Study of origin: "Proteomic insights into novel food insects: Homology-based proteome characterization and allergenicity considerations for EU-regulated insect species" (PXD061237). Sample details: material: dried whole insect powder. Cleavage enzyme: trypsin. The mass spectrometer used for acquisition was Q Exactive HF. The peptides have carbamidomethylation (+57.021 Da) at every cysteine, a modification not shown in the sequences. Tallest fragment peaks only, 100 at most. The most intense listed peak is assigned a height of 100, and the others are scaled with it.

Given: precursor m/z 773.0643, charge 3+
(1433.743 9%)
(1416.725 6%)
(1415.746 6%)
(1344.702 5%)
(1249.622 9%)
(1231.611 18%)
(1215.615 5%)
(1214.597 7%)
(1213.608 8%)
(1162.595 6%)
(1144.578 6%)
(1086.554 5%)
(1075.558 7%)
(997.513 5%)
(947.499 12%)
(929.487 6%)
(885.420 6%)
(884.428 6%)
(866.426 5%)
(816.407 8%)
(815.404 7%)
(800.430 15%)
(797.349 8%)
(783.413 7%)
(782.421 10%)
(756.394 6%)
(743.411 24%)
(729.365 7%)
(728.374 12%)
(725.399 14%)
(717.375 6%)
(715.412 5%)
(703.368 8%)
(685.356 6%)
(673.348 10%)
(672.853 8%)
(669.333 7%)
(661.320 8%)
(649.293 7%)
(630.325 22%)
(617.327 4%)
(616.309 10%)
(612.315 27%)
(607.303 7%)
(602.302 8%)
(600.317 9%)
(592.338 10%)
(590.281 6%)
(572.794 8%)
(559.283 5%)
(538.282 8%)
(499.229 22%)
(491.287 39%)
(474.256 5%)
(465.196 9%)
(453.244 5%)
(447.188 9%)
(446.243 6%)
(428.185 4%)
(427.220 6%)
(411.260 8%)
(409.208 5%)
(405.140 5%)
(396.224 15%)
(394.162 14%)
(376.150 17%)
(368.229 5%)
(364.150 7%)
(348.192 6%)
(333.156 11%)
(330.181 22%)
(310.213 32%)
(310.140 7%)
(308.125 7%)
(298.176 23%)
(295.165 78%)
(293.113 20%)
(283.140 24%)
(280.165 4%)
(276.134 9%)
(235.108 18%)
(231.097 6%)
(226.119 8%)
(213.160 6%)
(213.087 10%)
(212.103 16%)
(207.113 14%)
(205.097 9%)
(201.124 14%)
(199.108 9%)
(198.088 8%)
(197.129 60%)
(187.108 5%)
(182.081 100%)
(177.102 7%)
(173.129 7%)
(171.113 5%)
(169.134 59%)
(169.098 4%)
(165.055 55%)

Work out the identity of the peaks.
ion	m/z
y1 +Y	182.081
y2 +L	295.165
y4 +PV	491.287
y5 +T	592.338
b2 +LS	201.124
b3 +F	348.192
b5 +PN	559.283
b6 +A	630.325
b7 +L	743.411
b8 +G	800.430
b9 +F	947.499
b10 +Q	1075.558
b11 +S	1162.595
b12 +S	1249.622
b14 +IA	1433.743
y6-H2O	703.368
y7-H2O	866.426
b3-H2O	330.181
b6-H2O	612.315
b7-H2O	725.399
b8-H2O	782.421
b9-H2O	929.487
b11-H2O	1144.578
b12-H2O	1231.611
b13-H2O	1344.702
b14-H2O	1415.746
b14-NH3	1416.725
a2	173.129
a7	715.412
internal-TPV-H2O	280.165
internal-PNA	283.140
internal-TPV	298.176
internal-PVL	310.213
internal-GFQ	333.156
internal-AYE	364.150
internal-YET-H2O	376.150
internal-YET	394.162
internal-PNAL	396.224
internal-TPVL	411.260
internal-ETPV	427.220
internal-LGFQ	446.243
internal-PNALG	453.244
internal-AYET	465.196
internal-PNALGF	600.317

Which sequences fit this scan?
* LSFPNALGFQSSIAYETPVLY [99%]

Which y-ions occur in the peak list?
y1, y2, y4 and y5.

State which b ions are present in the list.
b2, b3, b5, b6, b7, b8, b9, b10, b11, b12 and b14.

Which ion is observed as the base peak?
The signal at m/z 182.081 is annotated y1: the last residue (Y), charge 1+.